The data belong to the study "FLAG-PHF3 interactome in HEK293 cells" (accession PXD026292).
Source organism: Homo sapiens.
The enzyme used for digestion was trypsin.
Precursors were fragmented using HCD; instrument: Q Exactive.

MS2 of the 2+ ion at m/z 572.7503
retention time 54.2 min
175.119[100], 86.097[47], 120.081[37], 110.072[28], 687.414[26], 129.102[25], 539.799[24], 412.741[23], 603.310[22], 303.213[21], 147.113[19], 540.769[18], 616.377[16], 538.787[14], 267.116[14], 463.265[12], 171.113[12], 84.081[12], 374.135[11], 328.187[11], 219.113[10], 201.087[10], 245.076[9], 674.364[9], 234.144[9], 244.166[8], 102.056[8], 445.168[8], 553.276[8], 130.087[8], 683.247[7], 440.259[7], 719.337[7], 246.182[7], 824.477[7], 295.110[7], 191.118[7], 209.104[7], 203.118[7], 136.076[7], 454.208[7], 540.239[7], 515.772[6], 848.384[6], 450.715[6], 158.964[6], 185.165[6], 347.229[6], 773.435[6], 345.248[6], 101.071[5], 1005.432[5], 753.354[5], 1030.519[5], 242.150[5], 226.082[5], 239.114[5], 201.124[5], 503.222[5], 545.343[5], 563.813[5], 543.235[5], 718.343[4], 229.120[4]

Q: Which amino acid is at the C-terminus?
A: Arginine (R)

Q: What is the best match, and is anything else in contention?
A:
- EDFAEVC(+47.98)KR: 0.90

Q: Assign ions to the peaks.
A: 84.081 K-NH3 immonium | 102.056 a1 | 120.081 F immonium | 175.119 y1 | 245.076 b2 | 303.213 y2 | 374.135 b3-H2O | 445.168 b4-H2O | 450.715 y7++ | 454.208 y3 | 553.276 y4 | 753.354 y6